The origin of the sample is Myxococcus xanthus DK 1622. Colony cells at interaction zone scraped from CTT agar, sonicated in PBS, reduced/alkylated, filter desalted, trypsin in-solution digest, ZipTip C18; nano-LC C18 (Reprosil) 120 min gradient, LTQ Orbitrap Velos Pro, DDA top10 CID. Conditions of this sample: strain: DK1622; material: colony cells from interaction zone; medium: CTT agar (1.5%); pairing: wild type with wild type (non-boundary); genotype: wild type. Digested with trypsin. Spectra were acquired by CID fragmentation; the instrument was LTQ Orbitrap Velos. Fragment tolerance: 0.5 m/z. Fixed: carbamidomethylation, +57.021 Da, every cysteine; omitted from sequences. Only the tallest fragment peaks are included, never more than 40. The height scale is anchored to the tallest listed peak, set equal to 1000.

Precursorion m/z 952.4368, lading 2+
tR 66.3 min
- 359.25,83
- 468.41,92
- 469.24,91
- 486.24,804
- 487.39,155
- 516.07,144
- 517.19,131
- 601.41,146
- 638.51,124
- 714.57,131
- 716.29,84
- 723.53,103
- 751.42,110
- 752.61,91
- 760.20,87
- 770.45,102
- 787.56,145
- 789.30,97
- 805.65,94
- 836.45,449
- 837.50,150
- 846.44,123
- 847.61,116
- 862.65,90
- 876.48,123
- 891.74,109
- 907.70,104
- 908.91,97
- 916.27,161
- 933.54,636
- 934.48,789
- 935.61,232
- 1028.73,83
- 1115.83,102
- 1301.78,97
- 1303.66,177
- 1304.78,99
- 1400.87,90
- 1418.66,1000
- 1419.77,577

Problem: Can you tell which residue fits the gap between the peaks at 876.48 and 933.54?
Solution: The gap is 57.06, which matches glycine (G), residue mass 57.02.

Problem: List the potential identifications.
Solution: KDDDEWSGGSILDPANGK (0.99)

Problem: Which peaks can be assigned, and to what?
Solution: {"b3": 359.25, "y5-H2O": 468.41, "y5": 486.24, "y5 isotope": 487.39, "y6": 601.41, "y7": 714.57, "y14^2+": 716.29, "b6": 789.30, "b7": 876.48, "b8-NH3": 916.27, "b8": 933.54, "y11": 1028.73, "y12": 1115.83, "y13": 1301.78, "b12": 1303.66, "b12 isotope": 1304.78, "b13": 1418.66, "b13 isotope": 1419.77}

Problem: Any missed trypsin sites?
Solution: The chain stayed uncut after K1, which makes 1.